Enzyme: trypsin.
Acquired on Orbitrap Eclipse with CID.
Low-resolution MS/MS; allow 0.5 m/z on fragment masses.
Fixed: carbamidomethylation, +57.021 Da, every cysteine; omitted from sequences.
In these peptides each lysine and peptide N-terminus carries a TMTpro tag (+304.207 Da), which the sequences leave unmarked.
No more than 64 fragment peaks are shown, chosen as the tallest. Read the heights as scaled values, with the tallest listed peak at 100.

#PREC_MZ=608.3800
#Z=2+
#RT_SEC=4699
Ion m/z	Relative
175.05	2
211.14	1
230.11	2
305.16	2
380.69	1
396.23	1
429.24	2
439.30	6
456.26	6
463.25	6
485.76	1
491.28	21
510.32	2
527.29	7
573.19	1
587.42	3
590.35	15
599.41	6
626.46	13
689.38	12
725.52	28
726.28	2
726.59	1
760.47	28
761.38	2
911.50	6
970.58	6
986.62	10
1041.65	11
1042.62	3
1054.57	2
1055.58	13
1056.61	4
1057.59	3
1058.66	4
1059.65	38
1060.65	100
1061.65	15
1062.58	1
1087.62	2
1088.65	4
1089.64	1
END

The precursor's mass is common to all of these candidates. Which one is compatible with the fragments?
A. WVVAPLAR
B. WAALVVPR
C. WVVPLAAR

Chosen: A (WVVAPLAR).

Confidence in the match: 0.99
Annotated peaks: 175.05 (y1) | 456.26 (y4) | 527.29 (y5) | 626.46 (y6) | 725.52 (y7) | 491.28 (b1) | 590.35 (b2) | 689.38 (b3) | 760.47 (b4) | 970.58 (b6) | 1041.65 (b7) | 439.30 (y4-NH3) | 463.25 (a1) | 599.41 (precursor-H2O^2) | 761.38 (b4 M+1) | 1042.62 (b7 M+1)